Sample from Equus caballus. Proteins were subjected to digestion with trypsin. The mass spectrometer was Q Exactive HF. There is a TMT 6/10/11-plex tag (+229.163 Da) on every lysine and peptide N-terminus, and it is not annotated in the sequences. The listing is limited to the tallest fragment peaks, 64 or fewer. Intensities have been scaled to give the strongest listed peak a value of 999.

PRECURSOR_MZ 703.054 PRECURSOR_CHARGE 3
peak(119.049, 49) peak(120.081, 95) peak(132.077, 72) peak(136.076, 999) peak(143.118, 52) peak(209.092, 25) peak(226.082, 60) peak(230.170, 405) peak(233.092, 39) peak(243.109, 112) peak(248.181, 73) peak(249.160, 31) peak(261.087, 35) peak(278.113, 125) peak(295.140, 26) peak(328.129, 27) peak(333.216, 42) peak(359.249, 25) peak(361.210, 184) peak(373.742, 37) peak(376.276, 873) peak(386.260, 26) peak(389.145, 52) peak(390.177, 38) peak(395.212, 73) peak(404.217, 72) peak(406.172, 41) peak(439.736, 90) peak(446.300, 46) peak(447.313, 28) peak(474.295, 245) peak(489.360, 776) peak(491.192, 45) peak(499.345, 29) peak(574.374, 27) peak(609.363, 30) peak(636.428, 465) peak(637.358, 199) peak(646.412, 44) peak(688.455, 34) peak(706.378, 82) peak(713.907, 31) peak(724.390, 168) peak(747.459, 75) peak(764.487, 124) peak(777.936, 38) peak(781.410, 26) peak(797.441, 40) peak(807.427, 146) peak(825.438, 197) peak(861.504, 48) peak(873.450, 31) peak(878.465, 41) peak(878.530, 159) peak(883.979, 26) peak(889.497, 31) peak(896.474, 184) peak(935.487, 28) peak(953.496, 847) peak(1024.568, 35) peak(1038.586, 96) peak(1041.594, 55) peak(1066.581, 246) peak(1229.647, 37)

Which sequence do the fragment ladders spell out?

From precursor m/z 703.054 and charge 3+, the neutral mass comes to 2106.140 Da.

y ions in order from the C-terminus, measured from water plus a proton (19.018):
y1 376.276: +357.258 = K(+229.16)
y2 489.360: +113.084 = L/I
y3 636.428: +147.068 = F
y4 764.487: +128.059 = Q
y5 878.530: +114.043 = N
y6 1041.594: +163.064 = Y
Step from the final y ion to the whole peptide (MH+): 1065.55 = an unread stretch

The b ladder begins at 1.007 (a proton) and is read from the N-terminus:
b1 361.210: +360.203 = M with the terminal +229.16
b2 474.295: +113.085 = L/I
b3 637.358: +163.063 = Y
b4 724.390: +87.032 = S
b5 825.438: +101.048 = T
b6 896.474: +71.036 = A
b7 953.496: +57.022 = G
b8 1066.581: +113.085 = L/I
b9 1229.647: +163.066 = Y

Answer: the peptide is MIYSTAGLYNQFIK, with calculated mass 2106.159 Da. Caveat: nothing in these steps tells L from I.

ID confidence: 0.99
Assignments: y1 = 376.276, y2 = 489.360, y3 = 636.428, y4 = 764.487, y5 = 878.530, y6 = 1041.594, b1 = 361.210, b2 = 474.295, b3 = 637.358, b4 = 724.390, b5 = 825.438, b6 = 896.474, b7 = 953.496, b8 = 1066.581, b9 = 1229.647, y1-NH3 = 359.249, y4-NH3 = 747.459, y5-NH3 = 861.504, y6-NH3 = 1024.568, b4-H2O = 706.378, b5-H2O = 807.427, b6-H2O = 878.465, b7-H2O = 935.487, a1 = 333.216, a2 = 446.300, a3 = 609.363, a5 = 797.441, a8 = 1038.586, internal NQ = 243.109, internal YN = 278.113, internal NQF = 390.177, internal YNQ = 406.172, F immonium = 120.081, Y immonium = 136.076, tag ion = 230.170